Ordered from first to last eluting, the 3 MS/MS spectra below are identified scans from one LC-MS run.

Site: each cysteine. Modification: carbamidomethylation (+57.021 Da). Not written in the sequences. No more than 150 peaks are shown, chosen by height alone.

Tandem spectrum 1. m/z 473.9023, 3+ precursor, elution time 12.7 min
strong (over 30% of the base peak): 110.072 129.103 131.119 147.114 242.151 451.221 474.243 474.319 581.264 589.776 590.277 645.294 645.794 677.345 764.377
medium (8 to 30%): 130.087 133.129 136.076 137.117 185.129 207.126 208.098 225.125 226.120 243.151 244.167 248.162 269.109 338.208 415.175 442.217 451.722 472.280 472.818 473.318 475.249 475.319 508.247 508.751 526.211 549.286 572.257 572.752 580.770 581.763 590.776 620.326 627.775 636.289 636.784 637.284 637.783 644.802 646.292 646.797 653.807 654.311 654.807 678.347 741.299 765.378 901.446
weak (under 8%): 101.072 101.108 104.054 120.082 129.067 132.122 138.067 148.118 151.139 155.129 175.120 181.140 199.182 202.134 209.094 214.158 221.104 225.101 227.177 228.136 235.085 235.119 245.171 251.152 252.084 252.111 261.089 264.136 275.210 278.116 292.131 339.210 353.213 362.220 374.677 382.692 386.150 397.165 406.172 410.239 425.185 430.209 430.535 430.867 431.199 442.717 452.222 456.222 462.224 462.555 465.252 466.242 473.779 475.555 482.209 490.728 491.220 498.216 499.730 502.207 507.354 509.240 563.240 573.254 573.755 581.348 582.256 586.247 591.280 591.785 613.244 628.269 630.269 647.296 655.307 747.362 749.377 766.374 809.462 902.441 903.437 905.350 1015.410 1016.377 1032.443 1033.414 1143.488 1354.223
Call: LQYNHSGACNKK (99%)
Interpreted peaks:
101.072 → Q immonium
101.108 → K immonium
110.072 → H immonium
129.067 → int(GA)
129.103 → y1-H2O
130.087 → y1-NH3
136.076 → Y immonium
147.114 → y1
148.118 → y1 M+1
214.158 → a2
225.101 → int(HS)
225.125 → b2-NH3
242.151 → b2
252.111 → int(NH)
264.136 → int(QY-CO)
275.210 → y2
278.116 → int(YN)
292.131 → int(QY)
382.692 → y7^2
406.172 → int(QYN)
415.175 → int(YNH)
442.217 → y8-H2O^2
442.717 → y8-H2O^2 M+1
451.221 → y8^2
451.722 → y8^2 M+1
452.222 → y8^2 M+2
499.730 → y9-NH3^2
502.207 → int(YNHS)
508.247 → y9^2
508.751 → y9^2 M+1
549.286 → y4
580.770 → y10-H2O^2
581.264 → y10-NH3^2
581.763 → y10-NH3^2 M+1
589.776 → y10^2
590.277 → y10^2 M+1
590.776 → y10^2 M+2
591.280 → y10^2 M+3
620.326 → y5
644.802 → y11-H2O^2
645.294 → y11-NH3^2
645.794 → y11-NH3^2 M+1
646.292 → y11-NH3^2 M+2
646.797 → y11-NH3^2 M+3
653.807 → y11^2
654.311 → y11^2 M+1
654.807 → y11^2 M+2
655.307 → y11^2 M+3
677.345 → y6
678.347 → y6 M+1
764.377 → y7
765.378 → y7 M+1

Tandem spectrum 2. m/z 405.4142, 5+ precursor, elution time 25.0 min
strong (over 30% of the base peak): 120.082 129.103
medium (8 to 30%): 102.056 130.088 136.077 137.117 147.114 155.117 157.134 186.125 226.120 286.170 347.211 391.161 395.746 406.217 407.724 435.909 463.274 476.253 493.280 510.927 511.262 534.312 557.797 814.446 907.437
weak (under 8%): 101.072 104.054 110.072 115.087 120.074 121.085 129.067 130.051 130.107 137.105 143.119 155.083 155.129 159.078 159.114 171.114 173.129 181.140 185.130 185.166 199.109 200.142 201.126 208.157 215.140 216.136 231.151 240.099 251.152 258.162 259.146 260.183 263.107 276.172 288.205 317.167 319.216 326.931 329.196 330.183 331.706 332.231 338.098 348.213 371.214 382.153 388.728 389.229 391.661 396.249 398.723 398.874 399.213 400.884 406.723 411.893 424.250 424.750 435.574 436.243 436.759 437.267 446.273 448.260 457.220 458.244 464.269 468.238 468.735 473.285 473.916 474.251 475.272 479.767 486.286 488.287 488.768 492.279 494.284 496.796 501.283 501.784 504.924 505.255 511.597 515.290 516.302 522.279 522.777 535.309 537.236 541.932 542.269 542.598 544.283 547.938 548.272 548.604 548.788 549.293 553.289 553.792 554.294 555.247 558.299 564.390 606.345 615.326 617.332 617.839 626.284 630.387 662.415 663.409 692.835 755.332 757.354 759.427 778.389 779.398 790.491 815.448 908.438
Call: KFAEQDAKEEANKAMGKK (99%)
Interpreted peaks:
101.072 → Q immonium
102.056 → E immonium
104.054 → M immonium
120.082 → F immonium
121.085 → F immonium M+1
129.103 → y1-H2O
130.088 → y1-NH3
130.107 → y1-H2O M+1
147.114 → y1
258.162 → b2-H2O
259.146 → b2-NH3
276.172 → b2
317.167 → int(MGK)
319.216 → a3
329.196 → b3-H2O
330.183 → b3-NH3
331.706 → y6^2
332.231 → y3
347.211 → b3
348.213 → b3 M+1
388.728 → y7^2
411.893 → y11^3
424.250 → y8^2
424.750 → y8^2 M+1
435.574 → y12^3
435.909 → y12^3 M+1
436.243 → y12^3 M+2
448.260 → a4
458.244 → b4-H2O
463.274 → y4
473.916 → y13^3
474.251 → y13^3 M+1
476.253 → b4
479.767 → y9-H2O^2
488.768 → y9^2
534.312 → y5
544.283 → y10-H2O^2
553.289 → y10^2
553.792 → y10^2 M+1
554.294 → y10^2 M+2
617.332 → y11^2
617.839 → y11^2 M+1
759.427 → y7-NH3

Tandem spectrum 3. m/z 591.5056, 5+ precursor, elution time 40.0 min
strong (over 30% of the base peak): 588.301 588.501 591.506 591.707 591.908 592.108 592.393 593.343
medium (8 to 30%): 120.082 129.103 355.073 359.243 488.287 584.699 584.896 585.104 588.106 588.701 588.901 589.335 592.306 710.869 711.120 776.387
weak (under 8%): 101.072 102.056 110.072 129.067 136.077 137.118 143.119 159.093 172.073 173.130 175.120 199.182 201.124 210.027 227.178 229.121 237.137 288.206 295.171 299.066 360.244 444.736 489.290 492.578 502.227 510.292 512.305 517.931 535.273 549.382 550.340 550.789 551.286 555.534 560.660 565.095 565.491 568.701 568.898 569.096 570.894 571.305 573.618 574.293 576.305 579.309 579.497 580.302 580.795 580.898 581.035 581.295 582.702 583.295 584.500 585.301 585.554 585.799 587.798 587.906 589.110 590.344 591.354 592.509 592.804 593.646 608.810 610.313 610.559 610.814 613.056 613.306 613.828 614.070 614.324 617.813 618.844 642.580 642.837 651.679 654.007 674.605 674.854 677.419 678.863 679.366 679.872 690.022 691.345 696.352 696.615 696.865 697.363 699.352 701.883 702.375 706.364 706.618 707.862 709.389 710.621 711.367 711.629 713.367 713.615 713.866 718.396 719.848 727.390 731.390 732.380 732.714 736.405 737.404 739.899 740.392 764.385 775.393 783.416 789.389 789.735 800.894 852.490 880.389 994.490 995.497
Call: NGSKDKEKDSEKEKDLKEEFTEALR (99%)
Interpreted peaks:
102.056 → E immonium
120.082 → F immonium
172.073 → b2
175.120 → y1
288.206 → y2
295.171 → y5^2
359.243 → y3
360.244 → y3 M+1
488.287 → y4
489.290 → y4 M+1
492.578 → b13^3
502.227 → b5
535.273 → b14^3
573.618 → b15^3
587.906 → precursor-H2O^5
588.106 → precursor-NH3^5
589.335 → y5
590.344 → y5 M+1
591.506 → precursor^5
591.707 → precursor^5 M+1
591.908 → precursor^5 M+2
592.108 → precursor^5 M+3
613.306 → b6-NH3
654.007 → b17^3
718.396 → y6-H2O
731.390 → y12-NH3^2
732.380 → y18^3
732.714 → y18^3 M+1
736.405 → y6
737.404 → y6 M+1
739.899 → y12^2
775.393 → y19^3
994.490 → y8
995.497 → y8 M+1

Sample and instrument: The sample was prepared from Homo sapiens. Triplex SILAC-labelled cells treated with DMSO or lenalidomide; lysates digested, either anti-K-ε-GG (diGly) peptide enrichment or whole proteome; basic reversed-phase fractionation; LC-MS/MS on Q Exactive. Recorded for this sample: extract: whole proteome; method: triplex SILAC (light/medium/heavy), basic reversed-phase fractionation, Q Exactive; silac mix: light DMSO, medium lenalidomide 1 uM, heavy lenalidomide 10 uM; fraction: 17. The digestion used trypsin. The technique used to fragment the peptides was HCD.